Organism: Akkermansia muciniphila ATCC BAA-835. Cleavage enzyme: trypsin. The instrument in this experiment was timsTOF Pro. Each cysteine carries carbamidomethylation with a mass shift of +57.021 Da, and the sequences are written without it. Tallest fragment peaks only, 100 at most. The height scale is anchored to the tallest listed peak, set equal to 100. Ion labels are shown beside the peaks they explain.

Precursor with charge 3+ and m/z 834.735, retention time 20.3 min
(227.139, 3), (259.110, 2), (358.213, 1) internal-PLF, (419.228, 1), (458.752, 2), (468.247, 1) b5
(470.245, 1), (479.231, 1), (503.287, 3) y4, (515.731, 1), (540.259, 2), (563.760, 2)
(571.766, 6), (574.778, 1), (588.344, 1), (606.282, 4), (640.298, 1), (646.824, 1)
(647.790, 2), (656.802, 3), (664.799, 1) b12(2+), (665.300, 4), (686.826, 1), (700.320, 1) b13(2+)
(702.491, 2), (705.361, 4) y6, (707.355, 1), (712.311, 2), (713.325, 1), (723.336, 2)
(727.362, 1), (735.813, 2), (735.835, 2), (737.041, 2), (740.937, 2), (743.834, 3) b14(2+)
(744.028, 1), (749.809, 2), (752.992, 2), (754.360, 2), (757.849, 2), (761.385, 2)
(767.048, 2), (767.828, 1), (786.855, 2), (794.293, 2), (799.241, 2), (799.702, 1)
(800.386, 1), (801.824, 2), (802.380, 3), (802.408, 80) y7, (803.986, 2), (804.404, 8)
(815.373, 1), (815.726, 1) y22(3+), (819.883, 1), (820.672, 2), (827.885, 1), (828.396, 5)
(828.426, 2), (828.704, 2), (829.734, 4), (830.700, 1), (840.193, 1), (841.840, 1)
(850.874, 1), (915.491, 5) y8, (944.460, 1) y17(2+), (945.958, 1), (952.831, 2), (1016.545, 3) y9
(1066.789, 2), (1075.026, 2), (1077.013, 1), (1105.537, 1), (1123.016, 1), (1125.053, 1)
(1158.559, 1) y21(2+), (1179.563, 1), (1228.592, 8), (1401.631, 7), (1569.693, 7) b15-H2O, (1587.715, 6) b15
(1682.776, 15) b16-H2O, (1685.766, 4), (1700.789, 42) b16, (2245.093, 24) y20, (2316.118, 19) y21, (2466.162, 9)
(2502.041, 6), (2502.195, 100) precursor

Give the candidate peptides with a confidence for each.
GEAPLFNSHM[+15.9949]LDASTLPMAENLK
Estimated confidence: very strong